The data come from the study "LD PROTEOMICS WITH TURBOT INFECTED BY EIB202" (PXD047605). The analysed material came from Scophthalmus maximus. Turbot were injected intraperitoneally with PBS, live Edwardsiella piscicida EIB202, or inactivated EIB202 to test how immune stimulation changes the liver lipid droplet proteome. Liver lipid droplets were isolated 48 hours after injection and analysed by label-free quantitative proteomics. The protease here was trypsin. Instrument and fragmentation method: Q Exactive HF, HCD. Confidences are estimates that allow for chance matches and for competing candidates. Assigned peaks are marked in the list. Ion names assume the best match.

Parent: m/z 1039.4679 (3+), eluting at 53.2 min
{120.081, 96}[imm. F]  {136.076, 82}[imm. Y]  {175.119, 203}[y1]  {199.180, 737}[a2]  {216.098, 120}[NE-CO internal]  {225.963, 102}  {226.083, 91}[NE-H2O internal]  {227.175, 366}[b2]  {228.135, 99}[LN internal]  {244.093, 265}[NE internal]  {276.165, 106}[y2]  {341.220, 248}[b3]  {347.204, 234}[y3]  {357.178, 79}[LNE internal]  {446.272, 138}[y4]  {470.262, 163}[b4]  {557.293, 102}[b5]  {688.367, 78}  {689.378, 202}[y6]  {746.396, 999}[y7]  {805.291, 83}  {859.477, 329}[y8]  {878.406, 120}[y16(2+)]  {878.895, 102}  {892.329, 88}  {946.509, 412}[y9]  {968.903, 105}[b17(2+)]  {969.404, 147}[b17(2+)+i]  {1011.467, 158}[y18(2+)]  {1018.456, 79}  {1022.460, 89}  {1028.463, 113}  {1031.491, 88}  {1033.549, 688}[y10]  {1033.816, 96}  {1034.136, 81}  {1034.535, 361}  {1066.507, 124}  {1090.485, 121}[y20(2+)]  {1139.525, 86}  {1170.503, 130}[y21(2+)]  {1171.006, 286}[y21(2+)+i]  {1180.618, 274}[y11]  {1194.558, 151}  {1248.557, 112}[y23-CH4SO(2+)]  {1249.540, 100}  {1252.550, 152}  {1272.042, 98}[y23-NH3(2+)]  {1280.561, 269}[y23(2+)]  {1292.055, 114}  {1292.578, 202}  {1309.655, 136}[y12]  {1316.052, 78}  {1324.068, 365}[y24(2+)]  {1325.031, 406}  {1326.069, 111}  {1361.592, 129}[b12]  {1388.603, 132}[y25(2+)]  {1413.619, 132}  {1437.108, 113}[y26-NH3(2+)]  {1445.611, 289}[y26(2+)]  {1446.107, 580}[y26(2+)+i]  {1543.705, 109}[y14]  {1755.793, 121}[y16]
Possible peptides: {"LLNESGYC[Carbamidomethyl]TGHEPDSM[Oxidation]EFSSLGGWVATR": 0.99}
Mods: carbamidomethylation on C8 and oxidation on M16; Monoisotopic mass: 3115.3652 Da; Precursor error: +5.4 ppm; Bond coverage: 20 of 27; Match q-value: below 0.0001; Observed mass: 3115.382 Da